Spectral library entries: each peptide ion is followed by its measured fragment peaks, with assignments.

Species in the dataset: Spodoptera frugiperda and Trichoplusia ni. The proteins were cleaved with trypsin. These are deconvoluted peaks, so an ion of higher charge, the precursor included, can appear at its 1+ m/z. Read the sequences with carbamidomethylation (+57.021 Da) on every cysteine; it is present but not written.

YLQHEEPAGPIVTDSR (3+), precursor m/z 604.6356
110.071 ... 21 imm H
115.087 ... 7
120.081 ... 45
127.087 ... 13 GP-CO internal
129.102 ... 30
130.086 ... 15
136.076 ... 37 imm Y
141.102 ... 6 PA-CO internal
147.113 ... 24
155.081 ... 21 GP internal
158.092 ... 6 y1-NH3
159.076 ... 5
169.097 ... 6 PA internal
175.119 ... 20 y1
183.149 ... 37 PI-CO internal
186.123 ... 5
211.144 ... 15 PI internal
215.139 ... 8
226.118 ... 6 PAG internal
226.154 ... 6
240.170 ... 7
243.133 ... 6
244.165 ... 27
249.159 ... 13 a2
262.151 ... 100 y2
267.108 ... 8 HE internal
268.165 ... 8 GPI internal
272.171 ... 13
275.138 ... 20
277.153 ... 5 b2
331.196 ... 12
346.175 ... 5
377.179 ... 7 y3
378.139 ... 6 HEE-H2O internal
396.150 ... 6 HEE internal
474.198 ... 6
478.225 ... 36 y4
542.271 ... 7 b4
559.269 ... 5
577.293 ... 77 y5
597.334 ... 5
621.260 ... 5
631.341 ... 5
671.308 ... 14 b5
685.295 ... 10
690.377 ... 28 y6
760.378 ... 6
769.333 ... 9
787.431 ... 32 y7
800.355 ... 38 b6
833.386 ... 8
844.453 ... 21 y8
861.425 ... 12
897.410 ... 8 b7
915.483 ... 7 y9
932.468 ... 5
946.408 ... 7
947.408 ... 19
968.447 ... 9 b8
1012.497 ... 15
1025.467 ... 38 b9
1032.502 ... 9
1188.588 ... 5
1206.601 ... 28
Conf.: 0.99

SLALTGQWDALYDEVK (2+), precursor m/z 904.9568
110.071 ... 8
120.081 ... 15
129.102 ... 55 y1-H2O
130.087 ... 13 y1-NH3
136.076 ... 10 imm Y
147.113 ... 19 y1
157.134 ... 13 LA-CO internal
159.076 ... 5 TG internal
159.092 ... 6 imm W
173.129 ... 48 a2
175.119 ... 28
183.113 ... 3 b2-H2O
185.128 ... 14 LA internal
186.087 ... 6 GQ internal
187.144 ... 5 LT-CO internal
197.129 ... 5 LT-H2O internal
201.123 ... 92 b2
213.087 ... 4
215.139 ... 12 LT internal
217.082 ... 4 DE-CO internal
227.139 ... 6
230.113 ... 15
245.077 ... 8 DE internal
246.181 ... 15 y2
249.160 ... 4
254.151 ... 9 b3-H2O
257.162 ... 6
272.160 ... 100 b3
284.161 ... 6
286.176 ... 9 ALT internal
287.134 ... 9 TGQ internal
298.176 ... 6
300.155 ... 4 DAL internal
328.185 ... 6
341.148 ... 3
355.198 ... 9
357.213 ... 9 y3-H2O
357.251 ... 4 a4
373.155 ... 5
373.206 ... 4
375.225 ... 7 y3
385.248 ... 5 b4
408.140 ... 7 YDE internal
413.202 ... 14
455.206 ... 4
484.240 ... 19
486.293 ... 4 b5
490.251 ... 18 y4
492.293 ... 44
575.283 ... 9
615.234 ... 6
631.303 ... 3
653.312 ... 27 y5
679.333 ... 4
766.397 ... 18 y6
837.436 ... 24 y7
845.338 ... 8
952.462 ... 21 y8
1077.609 ... 5
1138.540 ... 24 y9
1249.581 ... 6 y10-NH3
1323.620 ... 24 y11
1424.666 ... 21 y12
1449.754 ... 9
Conf.: 0.99

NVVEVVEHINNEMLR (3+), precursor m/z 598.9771
110.072 ... 19 imm H
120.081 ... 7
127.087 ... 11
129.102 ... 3
136.076 ... 2
141.102 ... 17
169.097 ... 18
171.149 ... 7 VV-CO internal
175.119 ... 14 y1
183.113 ... 3
186.124 ... 100 a2
199.144 ... 5 VV internal
201.123 ... 18 VE-CO internal
211.108 ... 2 VE-H2O internal
213.087 ... 3
214.118 ... 27 b2
215.139 ... 2
221.104 ... 3
223.155 ... 5 HI-CO internal
229.118 ... 42 VE internal
243.134 ... 2
244.165 ... 3
249.098 ... 6 EH-H2O internal
249.123 ... 3
251.148 ... 3 HI internal
254.149 ... 3
267.108 ... 7 EH internal
277.118 ... 4
288.203 ... 2 y2
310.175 ... 3 VVE-H2O internal
313.187 ... 5 b3
328.186 ... 19 VVE internal
338.173 ... 3
366.177 ... 6 VEH internal
380.193 ... 2 EHI internal
419.243 ... 6 y3
457.229 ... 3 EVVE internal
465.244 ... 3 VVEH internal
537.315 ... 9
548.284 ... 4 y4
576.277 ... 2
594.288 ... 3
662.329 ... 7 y5
665.361 ... 2
677.353 ... 8 y11++
693.359 ... 3
727.411 ... 2
759.345 ... 4 y6-NH3
776.371 ... 33 y6
778.364 ... 2
787.335 ... 2
808.473 ... 2
889.455 ... 31 y7
1009.487 ... 4 y8-NH3
1026.513 ... 54 y8
1120.517 ... 2
1137.544 ... 8 y9-H2O
1155.546 ... 5
1155.556 ... 24 y9
1254.624 ... 21 y10
1264.610 ... 3
1464.722 ... 6 y12-H2O
1482.736 ... 6 y12
1581.807 ... 8 y13
Conf.: 0.99

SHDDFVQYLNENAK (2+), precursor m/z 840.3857
110.072 ... 19 imm H
120.081 ... 19 imm F
129.102 ... 19 y1-H2O
130.086 ... 10 y1-NH3
136.076 ... 49 imm Y
145.076 ... 11
147.113 ... 17 y1
166.061 ... 7
171.076 ... 18
175.119 ... 17
183.055 ... 18
186.124 ... 10
193.097 ... 19
195.089 ... 8
197.104 ... 18 a2
208.072 ... 20
218.150 ... 17 y2
219.080 ... 33
221.092 ... 10
225.098 ... 100 b2
244.093 ... 9 NE internal
247.075 ... 34
278.114 ... 11
282.124 ... 10
304.096 ... 48
315.166 ... 8 y3-NH3
322.115 ... 9 b3-H2O
332.193 ... 15 y3
335.135 ... 13
340.125 ... 21 b3
439.164 ... 8
450.231 ... 41
455.152 ... 29 b4
459.226 ... 9
461.236 ... 9 y4
565.257 ... 18
574.225 ... 11 a5
575.285 ... 18
602.220 ... 24 b5
636.295 ... 20
688.366 ... 12 y6
701.288 ... 17 b6
767.333 ... 27 b13++
792.365 ... 9
825.448 ... 9
829.346 ... 13 b7
850.372 ... 12
851.427 ... 17 y7
907.391 ... 8
914.367 ... 9
919.391 ... 8
937.404 ... 83
962.459 ... 12 y8-NH3
979.487 ... 10 y8
992.411 ... 12 b8
1001.402 ... 42
1036.472 ... 24
1054.461 ... 9
1078.552 ... 10 y9
1100.471 ... 10
1150.515 ... 32
1183.508 ... 9
1214.517 ... 13
1455.675 ... 11 y12
Conf.: 0.99